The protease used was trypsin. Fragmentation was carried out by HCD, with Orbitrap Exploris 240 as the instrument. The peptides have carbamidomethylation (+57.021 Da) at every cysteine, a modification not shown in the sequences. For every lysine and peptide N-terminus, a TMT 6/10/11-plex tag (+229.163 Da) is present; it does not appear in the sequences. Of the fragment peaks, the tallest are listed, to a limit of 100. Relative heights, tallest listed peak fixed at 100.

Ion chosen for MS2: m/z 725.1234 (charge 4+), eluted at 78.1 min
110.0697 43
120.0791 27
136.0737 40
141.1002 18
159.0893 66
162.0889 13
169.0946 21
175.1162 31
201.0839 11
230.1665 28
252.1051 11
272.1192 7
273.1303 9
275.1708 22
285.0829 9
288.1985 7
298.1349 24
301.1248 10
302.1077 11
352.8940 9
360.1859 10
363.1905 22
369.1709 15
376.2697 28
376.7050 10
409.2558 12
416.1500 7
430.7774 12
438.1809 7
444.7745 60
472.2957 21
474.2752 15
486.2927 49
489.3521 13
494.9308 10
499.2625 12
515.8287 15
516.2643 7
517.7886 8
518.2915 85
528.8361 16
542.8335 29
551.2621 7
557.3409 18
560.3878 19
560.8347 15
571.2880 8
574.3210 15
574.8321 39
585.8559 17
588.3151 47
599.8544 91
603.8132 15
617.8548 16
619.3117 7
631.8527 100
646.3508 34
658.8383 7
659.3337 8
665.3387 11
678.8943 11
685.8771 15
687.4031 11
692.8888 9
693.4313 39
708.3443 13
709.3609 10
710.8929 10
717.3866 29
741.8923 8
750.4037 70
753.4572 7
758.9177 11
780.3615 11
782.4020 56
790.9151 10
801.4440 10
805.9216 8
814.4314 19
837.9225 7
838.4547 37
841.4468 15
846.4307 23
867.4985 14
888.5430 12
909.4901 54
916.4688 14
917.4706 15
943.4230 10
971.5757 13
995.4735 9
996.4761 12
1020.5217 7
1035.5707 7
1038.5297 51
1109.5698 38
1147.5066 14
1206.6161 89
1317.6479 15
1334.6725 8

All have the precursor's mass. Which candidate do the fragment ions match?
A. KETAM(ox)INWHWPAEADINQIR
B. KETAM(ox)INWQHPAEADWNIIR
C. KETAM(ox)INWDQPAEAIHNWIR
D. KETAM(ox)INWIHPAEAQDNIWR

Best fit: C
Matched b and y ions per candidate: 9 for A, 9 for B, 21 for C and 11 for D.

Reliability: 99%
Labelled peaks: 110.0697 [imm. H]; 141.1002 [internal PA-CO]; 159.0893 [imm. W]; 169.0946 [internal PA]; 175.1162 [y1]; 201.0839 [internal AE]; 230.1665 [whole tag]; 252.1051 [internal HN]; 272.1192 [internal AEA]; 273.1303 [internal NW-CO]; 288.1985 [y2]; 298.1349 [internal PAE]; 301.1248 [internal NW]; 302.1077 [internal WD]; 363.1905 [y5²⁺]; 369.1709 [internal PAEA]; 409.2558 [b3²⁺]; 416.1500 [internal NWD]; 438.1809 [internal HNW]; 444.7745 [b4²⁺]; 474.2752 [y3]; 518.2915 [b5²⁺]; 551.2621 [internal IHNW]; 571.2880 [y4-NH3]; 574.8321 [b6²⁺]; 588.3151 [y4]; 603.8132 [y10²⁺]; 619.3117 [internal PAEAIH]; 631.8527 [b7²⁺]; 658.8383 [y11-H2O²⁺]; 659.3337 [y11-NH3²⁺]; 708.3443 [y5-NH3]; 782.4020 [b9²⁺]; 837.9225 [b10-NH3²⁺]; 838.4547 [y6]; 846.4307 [b10²⁺]; 888.5430 [b4]; 909.4901 [y7]; 971.5757 [b5-CH4SO]; 1020.5217 [y8-H2O]; 1035.5707 [b5]; 1038.5297 [y8]; 1109.5698 [y9]; 1206.6161 [y10]; 1317.6479 [y11-NH3]; 1334.6725 [y11]
Another precursor seems to contribute: TSIDAYDNFDNISLAQR, charge 3, m/z 724.69; its peaks: 574.3210 [y5]; 646.3508 [b4]; 687.4031 [y6]; 717.3866 [b5]; 801.4440 [y7]; 916.4688 [y8]; 995.4735 [b7]